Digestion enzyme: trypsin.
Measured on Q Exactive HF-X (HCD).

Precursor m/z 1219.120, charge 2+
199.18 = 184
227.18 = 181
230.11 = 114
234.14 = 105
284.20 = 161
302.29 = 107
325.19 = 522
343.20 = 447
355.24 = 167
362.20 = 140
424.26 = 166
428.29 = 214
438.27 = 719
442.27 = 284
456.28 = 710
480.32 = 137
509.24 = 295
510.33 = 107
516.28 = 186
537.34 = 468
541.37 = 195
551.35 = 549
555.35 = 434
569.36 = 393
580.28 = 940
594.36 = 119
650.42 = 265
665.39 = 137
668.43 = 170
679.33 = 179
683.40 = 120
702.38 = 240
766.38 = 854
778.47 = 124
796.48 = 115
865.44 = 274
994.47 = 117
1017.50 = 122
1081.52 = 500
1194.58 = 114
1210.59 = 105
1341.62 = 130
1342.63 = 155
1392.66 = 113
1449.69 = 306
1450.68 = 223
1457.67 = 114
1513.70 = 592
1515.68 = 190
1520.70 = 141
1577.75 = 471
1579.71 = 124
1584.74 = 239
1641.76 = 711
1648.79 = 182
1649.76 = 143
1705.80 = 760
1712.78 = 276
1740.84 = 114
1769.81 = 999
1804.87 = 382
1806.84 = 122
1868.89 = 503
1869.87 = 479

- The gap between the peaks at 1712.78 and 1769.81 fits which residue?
  Delta = 57.03; match: glycine (G) (residue mass 57.02).

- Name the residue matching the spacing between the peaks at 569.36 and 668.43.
  Delta = 99.07; match: valine (V) (residue mass 99.07).

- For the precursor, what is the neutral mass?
  With 1.00728 as the proton mass, (m/z − 1.00728) × 2 = 2436.225 Da.

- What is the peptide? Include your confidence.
  IIGATIVGAGAGDM(ox)ISEVSVAM(ox)QSK [near certain]

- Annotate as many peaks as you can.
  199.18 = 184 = a2
227.18 = 181 = b2
230.11 = 114 = internal GAT
234.14 = 105 = y2
284.20 = 161 = b3
302.29 = 107 = ?
325.19 = 522 = ?
343.20 = 447 = internal IGAT
355.24 = 167 = b4
362.20 = 140 = y3
424.26 = 166 = ?
428.29 = 214 = a5
438.27 = 719 = b5-H2O
442.27 = 284 = ?
456.28 = 710 = b5
480.32 = 137 = ?
509.24 = 295 = y4
510.33 = 107 = ?
516.28 = 186 = y5-CH4SO
537.34 = 468 = ?
541.37 = 195 = a6
551.35 = 549 = b6-H2O
555.35 = 434 = ?
569.36 = 393 = b6
580.28 = 940 = y5
594.36 = 119 = ?
650.42 = 265 = b7-H2O
665.39 = 137 = ?
668.43 = 170 = b7
679.33 = 179 = y6
683.40 = 120 = ?
702.38 = 240 = ?
766.38 = 854 = y7
778.47 = 124 = b9-H2O
796.48 = 115 = b9
865.44 = 274 = y8
994.47 = 117 = y9
1017.50 = 122 = ?
1081.52 = 500 = y10
1194.58 = 114 = ?
1210.59 = 105 = parent-NH3++
1341.62 = 130 = y12
1342.63 = 155 = y12 iso1
1392.66 = 113 = y13-CH4SO
1449.69 = 306 = y14-CH4SO
1450.68 = 223 = ?
1457.67 = 114 = ?
1513.70 = 592 = y14
1515.68 = 190 = ?
1520.70 = 141 = ?
1577.75 = 471 = y16-CH4SO
1579.71 = 124 = ?
1584.74 = 239 = y15
1641.76 = 711 = y16
1648.79 = 182 = y17-CH4SO
1649.76 = 143 = ?
1705.80 = 760 = y18-CH4SO
1712.78 = 276 = y17
1740.84 = 114 = ?
1769.81 = 999 = y18
1804.87 = 382 = y19-CH4SO
1806.84 = 122 = ?
1868.89 = 503 = y19
1869.87 = 479 = ?

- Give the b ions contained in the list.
  b2, b3, b4, b5, b6, b7 and b9.

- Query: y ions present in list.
  y2, y3, y4, y5, y6, y7, y8, y9, y10, y12, y14, y15, y16, y17, y18 and y19.

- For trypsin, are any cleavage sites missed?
  None.